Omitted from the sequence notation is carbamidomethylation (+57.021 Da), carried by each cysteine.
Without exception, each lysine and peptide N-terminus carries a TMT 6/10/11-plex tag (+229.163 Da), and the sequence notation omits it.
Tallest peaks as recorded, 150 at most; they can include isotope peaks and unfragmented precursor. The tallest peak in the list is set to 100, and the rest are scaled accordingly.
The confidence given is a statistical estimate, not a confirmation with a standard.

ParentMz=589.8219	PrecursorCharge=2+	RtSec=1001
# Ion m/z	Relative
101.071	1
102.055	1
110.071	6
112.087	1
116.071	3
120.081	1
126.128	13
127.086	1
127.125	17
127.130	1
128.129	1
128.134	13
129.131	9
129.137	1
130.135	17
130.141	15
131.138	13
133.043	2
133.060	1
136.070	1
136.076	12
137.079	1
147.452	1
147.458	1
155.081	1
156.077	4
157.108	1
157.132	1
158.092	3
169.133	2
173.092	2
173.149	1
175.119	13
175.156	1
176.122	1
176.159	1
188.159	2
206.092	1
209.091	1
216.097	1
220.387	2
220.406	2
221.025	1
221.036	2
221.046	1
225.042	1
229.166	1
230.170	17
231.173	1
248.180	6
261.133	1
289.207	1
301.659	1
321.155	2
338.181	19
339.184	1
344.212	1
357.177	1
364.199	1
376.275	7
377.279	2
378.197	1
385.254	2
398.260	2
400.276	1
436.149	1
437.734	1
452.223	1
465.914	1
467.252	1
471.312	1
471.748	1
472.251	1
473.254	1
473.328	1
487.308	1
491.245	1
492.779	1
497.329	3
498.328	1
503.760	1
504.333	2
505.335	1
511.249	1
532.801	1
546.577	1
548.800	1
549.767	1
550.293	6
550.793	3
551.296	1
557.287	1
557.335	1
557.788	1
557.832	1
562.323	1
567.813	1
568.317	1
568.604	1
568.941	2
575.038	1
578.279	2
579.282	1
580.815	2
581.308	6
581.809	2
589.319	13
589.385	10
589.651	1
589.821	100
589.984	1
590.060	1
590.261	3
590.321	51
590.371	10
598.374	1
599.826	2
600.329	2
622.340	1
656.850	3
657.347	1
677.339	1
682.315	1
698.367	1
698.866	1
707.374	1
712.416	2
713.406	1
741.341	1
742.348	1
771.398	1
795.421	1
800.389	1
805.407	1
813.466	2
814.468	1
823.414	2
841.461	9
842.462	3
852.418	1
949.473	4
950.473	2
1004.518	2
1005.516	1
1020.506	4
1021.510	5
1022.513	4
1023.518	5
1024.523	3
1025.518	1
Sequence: PAVTNEYR (almost certain)
Modified residues: only the fixed ones | Formula: C49[13C]4H84N13[15N]O16 | Calculated mass: 1177.6294 Da | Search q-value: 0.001 | Precursor neutral mass: 1177.629 Da
Peak identities: 175.119 y1 | 338.181 y2 | 682.315 y5 | 852.418 y7 | 398.260 b2 | 497.329 b3 | 598.374 b4 | 712.416 b5 | 841.461 b6 | 1004.518 b7 | 157.108 y1-H2O | 158.092 y1-NH3 | 321.155 y2-NH3 | 813.466 a6 | 580.815 p-H2O²⁺ | 581.308 p-NH3²⁺ | 589.821 p²⁺ | 102.055 imm E | 112.087 imm R-NH3 | 136.076 imm Y | 230.170 whole tag | 126.128 reporter ion | 127.125 reporter ion | 127.130 reporter ion | 128.129 reporter ion | 128.134 reporter ion | 129.131 reporter ion | 129.137 reporter ion | 130.135 reporter ion | 130.141 reporter ion | 131.138 reporter ion | 137.079 imm Y isotope | 176.122 y1 isotope | 231.173 whole tag isotope | 339.184 y2 isotope | 498.328 b3 isotope | 581.809 p-NH3²⁺ isotope | 814.468 a6 isotope | 842.462 b6 isotope | 1005.516 b7 isotope

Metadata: The sample was taken from Oceanidesulfovibrio marinus. Experimental condition: run type: fraction series; strain: CS1; material: cells. Enzyme: trypsin. How were the spectra acquired? On Q Exactive Plus, using HCD.